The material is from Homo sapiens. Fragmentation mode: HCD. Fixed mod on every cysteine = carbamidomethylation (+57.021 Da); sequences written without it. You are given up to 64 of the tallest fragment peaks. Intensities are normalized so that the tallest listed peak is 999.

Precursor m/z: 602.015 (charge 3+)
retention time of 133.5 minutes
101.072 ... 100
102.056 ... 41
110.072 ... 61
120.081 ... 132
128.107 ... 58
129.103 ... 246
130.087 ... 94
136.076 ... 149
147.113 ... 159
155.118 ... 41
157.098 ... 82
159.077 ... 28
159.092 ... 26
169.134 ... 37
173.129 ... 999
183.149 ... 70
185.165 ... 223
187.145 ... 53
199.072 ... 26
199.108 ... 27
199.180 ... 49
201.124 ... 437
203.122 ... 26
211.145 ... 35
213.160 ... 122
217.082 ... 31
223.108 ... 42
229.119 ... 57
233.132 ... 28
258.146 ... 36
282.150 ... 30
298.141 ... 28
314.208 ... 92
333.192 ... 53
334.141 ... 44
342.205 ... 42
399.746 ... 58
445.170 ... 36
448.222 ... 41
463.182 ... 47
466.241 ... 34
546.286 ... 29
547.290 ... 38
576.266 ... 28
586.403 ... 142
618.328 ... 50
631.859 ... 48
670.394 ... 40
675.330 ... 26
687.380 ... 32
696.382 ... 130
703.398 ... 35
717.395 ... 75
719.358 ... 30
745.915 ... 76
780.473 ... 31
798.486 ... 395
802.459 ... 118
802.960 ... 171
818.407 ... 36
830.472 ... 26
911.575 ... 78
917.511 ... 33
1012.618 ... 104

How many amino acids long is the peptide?
16 residues.

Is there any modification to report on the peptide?
No reportable modification.

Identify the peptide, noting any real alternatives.
TVLVESYTLPDGRIIK (near certain, 99%)

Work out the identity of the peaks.
147.113 is y1 | 187.145 is y3++ | 586.403 is y5 | 798.486 is y7 | 399.746 is y7++ | 911.575 is y8 | 1012.618 is y9 | 631.859 is y11++ | 696.382 is y12++ | 745.915 is y13++ | 802.459 is y14++ | 201.124 is b2 | 314.208 is b3 | 129.103 is y1-H2O | 130.087 is y1-NH3 | 780.473 is y7-H2O | 687.380 is y12-H2O++ | 173.129 is a2 | 183.149 is LP-CO internal | 185.165 is VL-CO internal | 199.072 is ES-H2O internal | 211.145 is LP internal | 213.160 is VL internal | 217.082 is ES internal | 229.119 is VE internal | 342.205 is LVE internal | 102.056 is imm E | 136.076 is imm Y | 802.960 is y14++ 13C

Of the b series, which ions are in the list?
b2 and b3.

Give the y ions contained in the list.
y1, y3, y5, y7, y8, y9, y11, y12, y13 and y14.